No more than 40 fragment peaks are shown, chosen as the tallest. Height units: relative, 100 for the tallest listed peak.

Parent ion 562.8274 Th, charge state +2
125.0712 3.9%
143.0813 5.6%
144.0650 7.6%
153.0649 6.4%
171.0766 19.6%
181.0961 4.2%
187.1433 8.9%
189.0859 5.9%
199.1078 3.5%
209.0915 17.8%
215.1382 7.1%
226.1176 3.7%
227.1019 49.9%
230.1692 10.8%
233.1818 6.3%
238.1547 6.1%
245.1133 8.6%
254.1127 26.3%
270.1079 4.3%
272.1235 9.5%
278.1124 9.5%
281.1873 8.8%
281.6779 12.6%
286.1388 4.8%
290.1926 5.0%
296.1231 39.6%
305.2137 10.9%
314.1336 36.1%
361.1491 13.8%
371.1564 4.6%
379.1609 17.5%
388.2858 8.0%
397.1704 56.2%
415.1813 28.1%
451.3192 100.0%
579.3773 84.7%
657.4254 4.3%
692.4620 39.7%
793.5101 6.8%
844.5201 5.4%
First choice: (+42.01)-TTSTLQK(+304.21) [99%]
Modifications: acetylation on the N-terminus and a TMTpro tag on K7
Chemical formula: C42[13C]7H86N10[15N]2O17
Monoisotopic mass: 1123.6409 Da
Organism: Homo sapiens
Observed mass: 1123.640 Da
Explained peaks:
125.0712 3.9% (unknown)
143.0813 5.6% (unknown)
144.0650 7.6% (b1)
153.0649 6.4% (unknown)
171.0766 19.6% (internal TS-H2O)
181.0961 4.2% (unknown)
187.1433 8.9% (internal TL-CO)
189.0859 5.9% (internal TS)
199.1078 3.5% (unknown)
209.0915 17.8% (unknown)
215.1382 7.1% (internal TL)
226.1176 3.7% (unknown)
227.1019 49.9% (b2-H2O)
230.1692 10.8% (unknown)
233.1818 6.3% (unknown)
238.1547 6.1% (unknown)
245.1133 8.6% (b2)
254.1127 26.3% (unknown)
270.1079 4.3% (unknown)
272.1235 9.5% (unknown)
278.1124 9.5% (unknown)
281.1873 8.8% (unknown)
281.6779 12.6% (unknown)
286.1388 4.8% (unknown)
290.1926 5.0% (unknown)
296.1231 39.6% (unknown)
305.2137 10.9% (intact tag)
314.1336 36.1% (b3-H2O)
361.1491 13.8% (unknown)
371.1564 4.6% (unknown)
379.1609 17.5% (unknown)
388.2858 8.0% (unknown)
397.1704 56.2% (unknown)
415.1813 28.1% (b4-H2O)
451.3192 100.0% (y1)
579.3773 84.7% (y2)
657.4254 4.3% (unknown)
692.4620 39.7% (y3)
793.5101 6.8% (y4)
844.5201 5.4% (unknown)

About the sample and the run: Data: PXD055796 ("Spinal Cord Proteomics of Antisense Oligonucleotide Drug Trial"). The biological material was derived from Homo sapiens. Recorded for this sample: run type: fraction series; material: spinal cord tissue; extract: high-pH reversed-phase peptide fraction; fraction: 58. Enzyme used for proteolysis: trypsin. Spectra from Orbitrap Astral, fragmentation method HCD.